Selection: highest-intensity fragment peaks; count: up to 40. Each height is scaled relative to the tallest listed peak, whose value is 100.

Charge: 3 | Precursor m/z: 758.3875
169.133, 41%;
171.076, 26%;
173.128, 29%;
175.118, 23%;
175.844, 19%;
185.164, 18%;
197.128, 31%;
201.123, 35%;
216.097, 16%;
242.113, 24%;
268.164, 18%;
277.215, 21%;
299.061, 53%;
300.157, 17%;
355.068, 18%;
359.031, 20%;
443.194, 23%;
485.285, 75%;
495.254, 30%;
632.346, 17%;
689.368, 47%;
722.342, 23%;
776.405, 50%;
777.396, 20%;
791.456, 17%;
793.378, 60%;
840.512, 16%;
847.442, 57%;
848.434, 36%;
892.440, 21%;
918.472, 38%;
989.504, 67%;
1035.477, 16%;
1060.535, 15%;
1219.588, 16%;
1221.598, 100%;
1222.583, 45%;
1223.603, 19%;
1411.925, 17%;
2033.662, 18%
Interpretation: STAPVMDLLGLDAPVACSIANSK, toss-up, 60%
Annotated peaks:
171.076	b2-H2O
242.113	b3-H2O
268.164	int. APV
443.194	int. PVMD
495.254	y10(2+)
722.342	y7
793.378	y8
892.440	y9
989.504	y10
1060.535	y11

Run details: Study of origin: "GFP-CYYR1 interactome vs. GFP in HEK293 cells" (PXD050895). The sample under study is from Homo sapiens. Experimental condition: strain: HEK293; material: cell lysate; extract: GFP-Trap affinity pull-down. Proteins were proteolysed with trypsin. Spectra from Q Exactive HF-X, fragmentation method HCD.